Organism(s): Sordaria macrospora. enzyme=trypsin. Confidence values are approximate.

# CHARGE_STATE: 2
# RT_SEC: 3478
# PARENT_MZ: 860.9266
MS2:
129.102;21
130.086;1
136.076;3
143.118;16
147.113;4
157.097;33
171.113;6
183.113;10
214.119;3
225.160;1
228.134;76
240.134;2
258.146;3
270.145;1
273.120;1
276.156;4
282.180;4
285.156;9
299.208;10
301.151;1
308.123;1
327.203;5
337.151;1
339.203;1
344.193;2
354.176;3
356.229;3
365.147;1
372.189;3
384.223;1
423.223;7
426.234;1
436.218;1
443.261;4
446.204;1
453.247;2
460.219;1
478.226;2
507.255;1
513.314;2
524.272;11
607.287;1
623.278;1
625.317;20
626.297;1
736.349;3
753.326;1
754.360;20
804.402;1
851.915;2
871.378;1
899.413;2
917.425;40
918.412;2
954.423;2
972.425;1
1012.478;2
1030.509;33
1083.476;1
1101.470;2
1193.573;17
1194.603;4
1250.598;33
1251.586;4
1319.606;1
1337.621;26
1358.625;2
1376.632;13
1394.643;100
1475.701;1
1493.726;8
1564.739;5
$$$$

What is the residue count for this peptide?
The peptide has 16 residues.

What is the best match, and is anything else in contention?
1) GVAVGSGYLYETTFEK - 99%

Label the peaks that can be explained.
a2 at 129.102, y1-NH3 at 130.086, Imm-Y at 136.076, internal-VA-CO at 143.118, y1 at 147.113, b2 at 157.097, internal-VA at 171.113, b3 at 228.134, y2-H2O at 258.146, y2 at 276.156, a4 at 299.208, internal-VGSG at 301.151, internal-SGY at 308.123, b4 at 327.203, a5 at 356.229, internal-GSGY at 365.147, b5 at 384.223, y3 at 423.223, b6-H2O at 453.247, y4 at 524.272, y5 at 625.317, y6-H2O at 736.349, y6 at 754.360, parent-H2O^2 at 851.915, y7-H2O at 899.413, y7 at 917.425, y8 at 1030.509, y9 at 1193.573, y10 at 1250.598, y11-H2O at 1319.606, y11 at 1337.621, y12-H2O at 1376.632, y12 at 1394.643, y13-H2O at 1475.701, y13 at 1493.726, y14 at 1564.739

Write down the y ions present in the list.
y1, y2, y3, y4, y5, y6, y7, y8, y9, y10, y11, y12, y13 and y14.

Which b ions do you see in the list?
b2, b3, b4 and b5.